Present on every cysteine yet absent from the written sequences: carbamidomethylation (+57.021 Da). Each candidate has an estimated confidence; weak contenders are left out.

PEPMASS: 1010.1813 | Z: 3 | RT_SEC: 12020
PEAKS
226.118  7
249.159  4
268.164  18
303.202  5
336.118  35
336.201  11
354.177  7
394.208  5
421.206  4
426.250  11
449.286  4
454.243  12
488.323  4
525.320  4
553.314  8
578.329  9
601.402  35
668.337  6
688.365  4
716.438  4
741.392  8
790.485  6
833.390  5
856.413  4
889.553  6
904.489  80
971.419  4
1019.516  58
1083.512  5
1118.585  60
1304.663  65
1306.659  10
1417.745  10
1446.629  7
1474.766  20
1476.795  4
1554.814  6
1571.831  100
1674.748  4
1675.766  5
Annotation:
| m/z | ion |
|---|---|
| 303.202 | y3 |
| 336.201 | b3 |
| 449.286 | b4 |
| 578.329 | b5 |
| 741.392 | b6 |
| 790.485 | y7 |
| 889.553 | y8 |
| 1083.512 | b10-NH3 |
Best hit: VVHLEYNGSTESEIDPQQLVNLFLVGK
Posterior probability: 0.90
Elemental formula: C136H214N34O44
Backbone bonds with an ion: 7 of 26

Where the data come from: The sample under study is from Schistosoma mansoni. Sample conditions: material: male head; time: adult, 45 days after mouse infection; sex: male. Protease used: trypsin.